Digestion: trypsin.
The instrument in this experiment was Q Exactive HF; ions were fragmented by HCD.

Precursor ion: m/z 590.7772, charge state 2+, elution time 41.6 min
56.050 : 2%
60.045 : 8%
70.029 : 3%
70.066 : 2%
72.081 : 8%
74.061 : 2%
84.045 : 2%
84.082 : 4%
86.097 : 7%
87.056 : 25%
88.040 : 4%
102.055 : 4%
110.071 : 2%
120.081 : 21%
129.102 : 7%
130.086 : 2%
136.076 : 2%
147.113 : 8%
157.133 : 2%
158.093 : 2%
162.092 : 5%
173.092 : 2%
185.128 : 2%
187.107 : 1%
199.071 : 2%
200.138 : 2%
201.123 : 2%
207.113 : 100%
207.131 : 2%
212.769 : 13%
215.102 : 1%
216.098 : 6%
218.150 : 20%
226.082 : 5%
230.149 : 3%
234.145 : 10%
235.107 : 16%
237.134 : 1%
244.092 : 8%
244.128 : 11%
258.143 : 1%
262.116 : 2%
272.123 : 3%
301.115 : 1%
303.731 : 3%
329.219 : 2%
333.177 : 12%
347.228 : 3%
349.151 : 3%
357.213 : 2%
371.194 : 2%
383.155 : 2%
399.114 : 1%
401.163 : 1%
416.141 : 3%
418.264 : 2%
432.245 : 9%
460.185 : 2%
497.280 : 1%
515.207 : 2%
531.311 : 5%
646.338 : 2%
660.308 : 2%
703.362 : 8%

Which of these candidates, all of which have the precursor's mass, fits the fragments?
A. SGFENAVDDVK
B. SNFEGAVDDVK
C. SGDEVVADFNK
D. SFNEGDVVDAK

D: SFNEGDVVDAK.

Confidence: 0.99
Fragment ions:
- 147.113: y1 +K
- 218.150: y2 +A
- 333.177: y3 +D
- 432.245: y4 +V
- 531.311: y5 +V
- 646.338: y6 +D
- 703.362: y7 +G
- 235.107: b2 +SF
- 349.151: b3 +N
- 129.102: y1-H2O
- 130.086: y1-NH3
- 200.138: y2-H2O
- 201.123: y2-NH3
- 460.185: b4-H2O
- 60.045: a1
- 207.113: a2
- 187.107: int(DV-CO)
- 215.102: int(DV)
- 216.098: int(NE-CO)
- 226.082: int(NE-H2O)
- 244.092: int(NE)
- 262.116: int(FN)
- 272.123: int(GDV)
- 301.115: int(NEG)
- 371.194: int(GDVV)
- 401.163: int(EGDV)
- 416.141: int(NEGD)
- 72.081: imm(V)
- 84.045: imm(E-H2O)
- 84.082: imm(K-NH3)
- 87.056: imm(N)
- 88.040: imm(D)
- 102.055: imm(E)
- 120.081: imm(F)